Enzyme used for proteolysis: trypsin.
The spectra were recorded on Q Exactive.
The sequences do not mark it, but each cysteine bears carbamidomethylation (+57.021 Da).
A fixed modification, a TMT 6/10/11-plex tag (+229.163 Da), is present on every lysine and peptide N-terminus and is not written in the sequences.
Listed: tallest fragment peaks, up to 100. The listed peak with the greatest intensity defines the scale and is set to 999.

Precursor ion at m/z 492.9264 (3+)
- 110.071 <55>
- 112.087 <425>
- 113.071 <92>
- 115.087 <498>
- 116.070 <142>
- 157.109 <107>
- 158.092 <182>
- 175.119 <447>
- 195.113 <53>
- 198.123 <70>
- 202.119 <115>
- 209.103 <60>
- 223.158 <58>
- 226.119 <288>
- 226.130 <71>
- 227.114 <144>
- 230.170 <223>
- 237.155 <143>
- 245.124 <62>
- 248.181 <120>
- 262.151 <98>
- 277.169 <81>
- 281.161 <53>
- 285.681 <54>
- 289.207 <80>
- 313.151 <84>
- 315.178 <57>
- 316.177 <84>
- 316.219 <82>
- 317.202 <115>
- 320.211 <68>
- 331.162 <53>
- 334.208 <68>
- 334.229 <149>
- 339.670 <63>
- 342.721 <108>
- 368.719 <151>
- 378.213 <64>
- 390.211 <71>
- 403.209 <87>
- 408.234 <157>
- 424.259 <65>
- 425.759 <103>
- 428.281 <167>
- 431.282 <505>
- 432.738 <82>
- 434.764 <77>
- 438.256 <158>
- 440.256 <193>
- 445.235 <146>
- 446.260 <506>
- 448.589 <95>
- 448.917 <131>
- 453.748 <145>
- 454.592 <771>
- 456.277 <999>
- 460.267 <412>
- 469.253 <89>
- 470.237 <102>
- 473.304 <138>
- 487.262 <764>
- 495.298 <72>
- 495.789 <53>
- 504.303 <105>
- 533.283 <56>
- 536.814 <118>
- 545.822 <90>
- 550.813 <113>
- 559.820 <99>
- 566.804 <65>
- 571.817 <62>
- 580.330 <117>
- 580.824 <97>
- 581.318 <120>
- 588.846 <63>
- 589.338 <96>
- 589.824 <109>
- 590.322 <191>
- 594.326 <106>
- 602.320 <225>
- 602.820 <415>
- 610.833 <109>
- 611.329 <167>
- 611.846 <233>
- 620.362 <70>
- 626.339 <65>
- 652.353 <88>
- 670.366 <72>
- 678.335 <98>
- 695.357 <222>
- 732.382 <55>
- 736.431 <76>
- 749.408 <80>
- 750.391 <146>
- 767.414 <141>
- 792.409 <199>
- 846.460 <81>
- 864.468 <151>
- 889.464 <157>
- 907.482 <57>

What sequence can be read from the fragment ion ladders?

The precursor ion at m/z 492.9264 carries charge 3+, so its neutral mass is 1475.757 Da.

Series: y; read from: C-terminus; start: water plus a proton (19.018):
y1 175.119: +156.101 = R
y2 262.151: +87.032 = S
y3 390.211: +128.060 = Q
y4 487.262: +97.051 = P
From the last y ion up to MH+: 989.50 = a gap of unknown composition

b ladder, read from the N-terminal end, beginning with a proton (1.007):
b1 317.202: +316.195 = S with the terminal +229.16
b2 473.304: +156.102 = R

b 473.304 plus y 487.262 differs from the neutral mass plus two protons by 517.21 = a gap of unknown composition

That gives SR<517.21>PQSR; these steps do not settle the rest.

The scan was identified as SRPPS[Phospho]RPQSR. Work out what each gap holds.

PPS[Phospho]R accounts for the 517.21 gap (calc. 517.205).
Whole peptide: calculated 1475.756 Da, measured 1475.757.

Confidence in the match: near certain, 99%
Labelled peaks:
112.087 → immonium R-NH3
157.109 → y1-H2O
158.092 → y1-NH3
175.119 → y1
230.170 → intact tag
237.155 → b2^2
245.124 → y2-NH3
262.151 → y2
277.169 → b3-NH3^2
285.681 → b3^2
289.207 → a1
313.151 → PQS internal
317.202 → b1
334.208 → b4^2
368.719 → b5-H3PO4^2
390.211 → y3
453.748 → y8-H3PO4^2
456.277 → b2-NH3
460.267 → prec-H3PO4^3
469.253 → y4-H2O
470.237 → y4-NH3
473.304 → b2
487.262 → y4
495.298 → b7-H3PO4^2
626.339 → y5-NH3
736.431 → b5-H3PO4